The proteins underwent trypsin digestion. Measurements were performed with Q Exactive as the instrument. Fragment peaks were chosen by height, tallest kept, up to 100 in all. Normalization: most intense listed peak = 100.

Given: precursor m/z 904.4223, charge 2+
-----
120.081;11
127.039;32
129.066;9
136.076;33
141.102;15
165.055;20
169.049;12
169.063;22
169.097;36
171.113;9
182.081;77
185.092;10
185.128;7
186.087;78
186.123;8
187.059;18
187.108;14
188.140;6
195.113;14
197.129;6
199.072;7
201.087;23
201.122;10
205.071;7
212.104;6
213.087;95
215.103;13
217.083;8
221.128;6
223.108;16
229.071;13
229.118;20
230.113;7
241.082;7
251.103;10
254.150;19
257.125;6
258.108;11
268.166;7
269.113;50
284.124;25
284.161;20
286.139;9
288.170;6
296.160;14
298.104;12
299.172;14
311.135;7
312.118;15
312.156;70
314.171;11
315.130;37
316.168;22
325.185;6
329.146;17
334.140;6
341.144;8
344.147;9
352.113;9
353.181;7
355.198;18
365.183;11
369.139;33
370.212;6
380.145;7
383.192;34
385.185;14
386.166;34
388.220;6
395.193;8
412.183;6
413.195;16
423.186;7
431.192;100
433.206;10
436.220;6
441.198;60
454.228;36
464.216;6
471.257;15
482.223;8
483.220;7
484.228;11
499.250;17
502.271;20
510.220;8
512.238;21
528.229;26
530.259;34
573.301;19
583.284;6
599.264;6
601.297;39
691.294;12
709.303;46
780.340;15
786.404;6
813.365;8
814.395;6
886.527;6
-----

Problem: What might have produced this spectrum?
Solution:
* GQEALPAFDVAPDVESY (confident)

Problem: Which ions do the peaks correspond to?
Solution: {"120.081": "imm. F", "136.076": "imm. Y", "169.063": "b2-NH3", "182.081": "y1", "186.087": "b2", "251.103": "y2-H2O", "268.166": "VAP internal", "269.113": "y2", "284.124": "APD internal", "286.139": "DVA internal", "296.160": "EAL-H2O internal", "298.104": "b3-NH3", "311.135": "QEA-H2O internal", "312.156": "PDV internal", "314.171": "EAL internal", "315.130": "b3", "316.168": "PAF internal", "329.146": "QEA internal", "334.140": "AFD internal", "344.147": "DVE internal", "369.139": "b4-NH3", "380.145": "y3-H2O", "383.192": "DVAP internal", "386.166": "b4", "431.192": "PAFD internal", "433.206": "AFDV internal", "441.198": "PDVE internal", "471.257": "a5", "482.223": "b5-NH3", "499.250": "b5", "528.229": "PDVES internal", "530.259": "PAFDV internal", "601.297": "PAFDVA internal", "691.294": "y6-H2O", "709.303": "y6", "780.340": "y7"}